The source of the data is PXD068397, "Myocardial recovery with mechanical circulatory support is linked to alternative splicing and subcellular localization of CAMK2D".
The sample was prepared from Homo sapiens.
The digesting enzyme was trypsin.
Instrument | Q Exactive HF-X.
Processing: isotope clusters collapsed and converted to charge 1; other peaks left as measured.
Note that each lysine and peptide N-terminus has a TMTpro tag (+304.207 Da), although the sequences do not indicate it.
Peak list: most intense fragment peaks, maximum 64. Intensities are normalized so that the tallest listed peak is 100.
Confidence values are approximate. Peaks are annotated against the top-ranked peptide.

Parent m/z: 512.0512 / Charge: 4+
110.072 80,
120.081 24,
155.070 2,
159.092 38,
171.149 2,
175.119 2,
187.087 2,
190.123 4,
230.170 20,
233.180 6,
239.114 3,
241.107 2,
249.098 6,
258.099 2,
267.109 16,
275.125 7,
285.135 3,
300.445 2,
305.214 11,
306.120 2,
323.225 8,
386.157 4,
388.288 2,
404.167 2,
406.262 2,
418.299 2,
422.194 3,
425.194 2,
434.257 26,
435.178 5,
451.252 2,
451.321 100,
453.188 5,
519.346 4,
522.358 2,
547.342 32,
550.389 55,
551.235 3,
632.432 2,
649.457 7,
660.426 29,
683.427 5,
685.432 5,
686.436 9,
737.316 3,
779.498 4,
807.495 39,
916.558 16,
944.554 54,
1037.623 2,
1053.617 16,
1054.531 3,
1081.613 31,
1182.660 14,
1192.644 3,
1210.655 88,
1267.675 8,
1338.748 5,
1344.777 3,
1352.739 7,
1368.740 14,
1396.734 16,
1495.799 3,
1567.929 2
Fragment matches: [(451.321, "y1"), (550.389, "y2"), (649.457, "y3"), (434.257, "b1"), (547.342, "b2"), (660.426, "b3"), (807.495, "b4"), (944.554, "b5"), (1081.613, "b6"), (1210.655, "b7"), (1396.734, "b8"), (1495.799, "b9"), (1368.740, "y8-17"), (1192.644, "b7-18"), (406.262, "a1"), (519.346, "a2"), (632.432, "a3"), (779.498, "a4"), (916.558, "a5"), (1053.617, "a6"), (1182.660, "a7"), (239.114, "int(HE-28)"), (249.098, "int(HE-18)"), (267.109, "int(HE)"), (275.125, "int(HH)"), (285.135, "int(FH)"), (386.157, "int(HHE-18)"), (404.167, "int(HHE)"), (422.194, "int(FHH)"), (435.178, "int(HEW-18)"), (453.188, "int(HEW)"), (551.235, "int(FHHE)"), (110.072, "immonium H"), (120.081, "immonium F"), (159.092, "immonium W"), (305.214, "cleaved tag")]
ID: ELLFHHEWVVK
Confidence: high
Modifications: only the fixed ones
Chemical formula: C86[13C]14H151N19[15N]4O22
Mass error: +0.1 ppm
Intensity explained: 87%
Cleavages seen: 10 of 10
Protein match: Transportin-1 (TNPO1, Q92973)
Neutral mass: 2044.176 Da
Stretches of unproven order: none